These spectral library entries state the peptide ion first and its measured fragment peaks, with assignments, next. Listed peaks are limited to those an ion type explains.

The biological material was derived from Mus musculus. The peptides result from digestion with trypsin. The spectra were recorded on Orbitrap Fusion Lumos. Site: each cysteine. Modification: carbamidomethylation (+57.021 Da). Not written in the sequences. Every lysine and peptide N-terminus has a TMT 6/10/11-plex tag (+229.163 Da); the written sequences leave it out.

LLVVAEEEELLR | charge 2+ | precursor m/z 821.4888
158.093 / 113 y1-NH3
175.119 / 614 y1
230.170 / 999 cleaved tag
259.093 / 206 int(EE)
315.260 / 372 a1
343.255 / 711 b1
384.260 / 82 y3-NH3
401.287 / 233 y3
456.339 / 441 b2
555.408 / 445 b3
654.476 / 321 b4
788.419 / 138 y6
854.556 / 178 b6
983.601 / 126 b7
988.495 / 238 y8
1087.565 / 192 y9
1186.632 / 124 y10
1299.712 / 213 y11
Match probability: 99%

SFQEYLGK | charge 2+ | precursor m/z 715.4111
120.081 / 75 imm(F)
136.076 / 48 imm(Y)
230.171 / 999 cleaved tag
258.109 / 38 int(QE)
276.135 / 62 int(FQ)
289.208 / 135 a1
317.203 / 309 b1
376.277 / 262 y1
405.178 / 41 int(FQE)
421.173 / 24 int(QEY)
433.298 / 369 y2
436.277 / 133 a2
446.261 / 28 b2-H2O
464.272 / 187 b2
546.383 / 219 y3
564.336 / 125 a3
592.331 / 238 b3
693.379 / 180 a4
703.363 / 16 b4-H2O
706.405 / 24 precursor-H2O++
706.900 / 26 precursor-NH3++
709.447 / 212 y4
721.374 / 452 b4
820.479 / 30 y5-H2O
838.489 / 109 y5
856.442 / 139 a5
884.437 / 285 b5
948.531 / 13 y6-H2O
949.523 / 38 y6-NH3
966.547 / 54 y6
969.526 / 37 a6
997.521 / 108 b6
1054.542 / 45 b7
1113.617 / 47 y7
Match probability: 99%

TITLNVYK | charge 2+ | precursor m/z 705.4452
136.076 / 99 imm(Y)
230.171 / 999 cleaved tag
303.224 / 39 a1
331.219 / 176 b1
376.277 / 349 y1
416.309 / 28 a2
426.292 / 23 b2-H2O
444.303 / 69 b2
527.340 / 24 b3-H2O
539.341 / 116 y2
545.351 / 86 b3
638.410 / 36 y3
658.437 / 50 b4
752.453 / 39 y4
772.479 / 135 b5
865.535 / 35 y5
871.546 / 37 b6
966.590 / 26 y6
Match probability: 99%

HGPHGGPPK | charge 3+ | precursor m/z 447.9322
184.118 / 296 b1++
212.629 / 132 b2++
230.170 / 999 cleaved tag
237.169 / 80 y2++
252.110 / 33 int(HGG)
261.156 / 48 b3++
329.685 / 156 b4++
339.235 / 119 a1
349.163 / 35 int(GPHG)
358.196 / 97 b5++
367.230 / 318 b1
376.276 / 461 y1
386.706 / 106 b6++
396.256 / 55 a2
424.251 / 873 b2
473.329 / 547 y2
570.382 / 161 y3
627.404 / 138 y4
658.361 / 37 b4
684.425 / 205 y5
715.384 / 44 b5
Match probability: 99%